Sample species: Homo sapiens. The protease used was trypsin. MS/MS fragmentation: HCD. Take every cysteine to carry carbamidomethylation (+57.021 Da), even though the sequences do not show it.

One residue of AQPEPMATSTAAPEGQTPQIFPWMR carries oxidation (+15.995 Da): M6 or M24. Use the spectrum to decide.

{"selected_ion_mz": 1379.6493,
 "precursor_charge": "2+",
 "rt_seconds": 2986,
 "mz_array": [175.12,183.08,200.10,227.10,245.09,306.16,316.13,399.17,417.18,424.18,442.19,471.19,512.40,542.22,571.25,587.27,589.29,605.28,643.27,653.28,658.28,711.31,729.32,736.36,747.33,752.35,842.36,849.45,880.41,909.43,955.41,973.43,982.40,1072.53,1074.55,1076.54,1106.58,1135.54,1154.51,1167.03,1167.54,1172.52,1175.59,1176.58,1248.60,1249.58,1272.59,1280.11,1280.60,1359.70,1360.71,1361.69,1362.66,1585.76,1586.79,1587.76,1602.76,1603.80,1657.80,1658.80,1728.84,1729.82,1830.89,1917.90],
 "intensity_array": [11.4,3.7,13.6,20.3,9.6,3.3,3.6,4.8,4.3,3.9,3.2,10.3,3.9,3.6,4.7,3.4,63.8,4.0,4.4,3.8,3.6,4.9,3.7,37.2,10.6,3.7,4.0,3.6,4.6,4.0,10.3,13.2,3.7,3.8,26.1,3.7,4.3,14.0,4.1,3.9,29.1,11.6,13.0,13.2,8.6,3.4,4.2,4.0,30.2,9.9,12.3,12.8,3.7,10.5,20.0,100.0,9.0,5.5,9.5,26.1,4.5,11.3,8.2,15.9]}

A modification at M6 accounts for y4 at 589.29, y5 at 736.36 and y8 at 1074.55, whereas one at M24 does not. Site: M6. Peptide: AQPEPM[Oxidation]ATSTAAPEGQTPQIFPWMR.

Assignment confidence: almost certain, 99%
Fragment assignments: 175.12 [y1] | 183.08 [b2-NH3] | 200.10 [b2] | 306.16 [y2] | 316.13 [internal PM[Oxidation]A] | 417.18 [internal PM[Oxidation]AT] | 471.19 [internal PEPM[Oxidation]] | 542.22 [internal PEPM[Oxidation]A] | 589.29 [y4] | 736.36 [y5] | 842.36 [b8] | 849.45 [y6] | 1074.55 [y8] | 1154.51 [b12-H2O] | 1167.03 [y21(2+)] | 1172.52 [b12] | 1175.59 [y9] | 1176.58 [y9 13C] | 1280.11 [y23(2+)] | 1586.79 [y13] | 1657.80 [y14] | 1728.84 [y15]